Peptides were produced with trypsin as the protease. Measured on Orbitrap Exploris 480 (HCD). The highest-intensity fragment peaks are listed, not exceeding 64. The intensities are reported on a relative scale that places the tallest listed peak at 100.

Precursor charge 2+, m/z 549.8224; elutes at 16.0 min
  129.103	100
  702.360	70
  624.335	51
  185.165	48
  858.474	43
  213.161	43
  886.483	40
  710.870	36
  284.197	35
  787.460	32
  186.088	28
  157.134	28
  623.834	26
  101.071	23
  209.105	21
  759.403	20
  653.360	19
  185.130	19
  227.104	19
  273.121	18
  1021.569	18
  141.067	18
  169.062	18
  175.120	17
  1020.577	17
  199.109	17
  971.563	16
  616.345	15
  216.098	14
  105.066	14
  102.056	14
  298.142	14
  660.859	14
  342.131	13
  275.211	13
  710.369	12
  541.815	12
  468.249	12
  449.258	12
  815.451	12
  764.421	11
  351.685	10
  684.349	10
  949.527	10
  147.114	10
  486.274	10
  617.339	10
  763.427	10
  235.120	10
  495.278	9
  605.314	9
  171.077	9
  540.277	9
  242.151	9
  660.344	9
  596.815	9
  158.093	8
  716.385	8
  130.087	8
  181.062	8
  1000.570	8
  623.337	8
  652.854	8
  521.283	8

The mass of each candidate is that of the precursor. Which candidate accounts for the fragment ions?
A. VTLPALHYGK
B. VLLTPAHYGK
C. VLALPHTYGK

VLALPHTYGK, option C. Match counts for b and y ions: 2 for A, 3 for B and 9 for C.

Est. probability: 99%
Peak assignments: 129.103 y1-H2O, 130.087 y1-NH3, 147.114 y1, 185.165 a2, 213.161 b2, 284.197 b3, 351.685 y6^2, 468.249 y4, 605.314 y5, 684.349 y6-H2O, 702.360 y6, 815.451 y7, 886.483 y8